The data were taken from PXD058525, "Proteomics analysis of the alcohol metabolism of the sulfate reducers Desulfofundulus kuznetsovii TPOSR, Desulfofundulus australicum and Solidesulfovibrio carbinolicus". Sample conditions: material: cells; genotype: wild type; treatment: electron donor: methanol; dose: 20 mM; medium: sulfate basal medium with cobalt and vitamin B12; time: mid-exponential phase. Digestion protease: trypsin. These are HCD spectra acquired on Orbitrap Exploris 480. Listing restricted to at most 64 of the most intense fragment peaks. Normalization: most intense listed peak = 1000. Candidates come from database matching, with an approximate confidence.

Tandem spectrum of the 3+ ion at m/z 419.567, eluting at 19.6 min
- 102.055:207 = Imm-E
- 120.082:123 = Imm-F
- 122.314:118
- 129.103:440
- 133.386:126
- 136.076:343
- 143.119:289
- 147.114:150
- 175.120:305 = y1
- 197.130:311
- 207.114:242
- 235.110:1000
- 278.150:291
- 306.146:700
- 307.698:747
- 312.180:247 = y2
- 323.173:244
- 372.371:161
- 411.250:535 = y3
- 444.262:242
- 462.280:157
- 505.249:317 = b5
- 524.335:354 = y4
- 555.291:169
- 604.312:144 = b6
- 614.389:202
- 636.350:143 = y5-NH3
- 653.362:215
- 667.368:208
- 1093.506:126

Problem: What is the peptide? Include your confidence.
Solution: KGGFDVEIVHR (prob. 99%)

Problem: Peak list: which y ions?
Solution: y1, y2, y3 and y4.

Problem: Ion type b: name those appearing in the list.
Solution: b5 and b6.

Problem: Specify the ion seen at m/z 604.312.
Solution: Peak at m/z 604.312, assigned b6: the first 6 residues (KGGFDV), charge 1+.